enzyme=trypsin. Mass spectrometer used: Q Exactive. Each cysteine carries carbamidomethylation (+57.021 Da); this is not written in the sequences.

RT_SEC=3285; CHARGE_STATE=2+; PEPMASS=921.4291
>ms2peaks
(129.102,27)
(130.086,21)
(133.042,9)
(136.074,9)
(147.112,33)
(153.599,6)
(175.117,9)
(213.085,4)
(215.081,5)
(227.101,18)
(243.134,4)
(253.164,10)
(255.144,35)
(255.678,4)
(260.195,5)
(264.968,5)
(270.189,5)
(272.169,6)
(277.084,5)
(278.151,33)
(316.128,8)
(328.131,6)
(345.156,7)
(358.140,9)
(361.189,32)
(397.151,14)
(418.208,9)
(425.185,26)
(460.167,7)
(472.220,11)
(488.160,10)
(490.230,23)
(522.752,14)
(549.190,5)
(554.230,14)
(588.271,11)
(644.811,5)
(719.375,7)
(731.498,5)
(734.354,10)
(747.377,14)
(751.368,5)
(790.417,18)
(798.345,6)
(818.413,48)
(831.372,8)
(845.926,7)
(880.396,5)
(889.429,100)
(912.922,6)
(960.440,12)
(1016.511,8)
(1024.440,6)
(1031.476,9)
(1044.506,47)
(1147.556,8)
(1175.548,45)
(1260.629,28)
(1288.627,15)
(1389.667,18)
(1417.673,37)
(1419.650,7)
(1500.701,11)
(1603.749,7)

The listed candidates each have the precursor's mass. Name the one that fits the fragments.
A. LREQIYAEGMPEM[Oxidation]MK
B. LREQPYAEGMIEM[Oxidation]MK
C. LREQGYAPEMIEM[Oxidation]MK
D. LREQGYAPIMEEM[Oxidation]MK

Option C: LREQGYAPEMIEM[Oxidation]MK.

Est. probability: 90%
Runners-up: LREQGYAPEMIEMM[Oxidation]K (confidence 5%)
Assigned peaks, taking the likeliest candidate: 129.102 -> y(1)-H2O | 130.086 -> y(1)-NH3 | 136.074 -> Imm-Y | 147.112 -> y(1) | 227.101 -> int(PE) | 243.134 -> int(IE) | 253.164 -> b(2)-NH3 | 270.189 -> b(2) | 277.084 -> int(EM[Oxidation]) | 278.151 -> y(2) | 358.140 -> int(PEM) | 361.189 -> y(3)-CH4SO | 425.185 -> y(3) | 490.230 -> y(4)-CH4SO | 522.752 -> b(9)++ | 554.230 -> y(4) | 588.271 -> b(10)++ | 644.811 -> b(11)++ | 719.375 -> a(6) | 734.354 -> y(6)-CH4SO | 747.377 -> b(6) | 790.417 -> a(7) | 798.345 -> y(6) | 818.413 -> b(7) | 889.429 -> precursor-CH4SO++ | 912.922 -> precursor-NH3++ | 960.440 -> y(8)-CH4SO | 1016.511 -> a(9) | 1024.440 -> y(8) | 1031.476 -> y(9)-CH4SO | 1044.506 -> b(9) | 1147.556 -> a(10) | 1175.548 -> b(10) | 1260.629 -> a(11) | 1288.627 -> b(11) | 1389.667 -> a(12) | 1417.673 -> b(12) | 1500.701 -> b(13)-CH4SO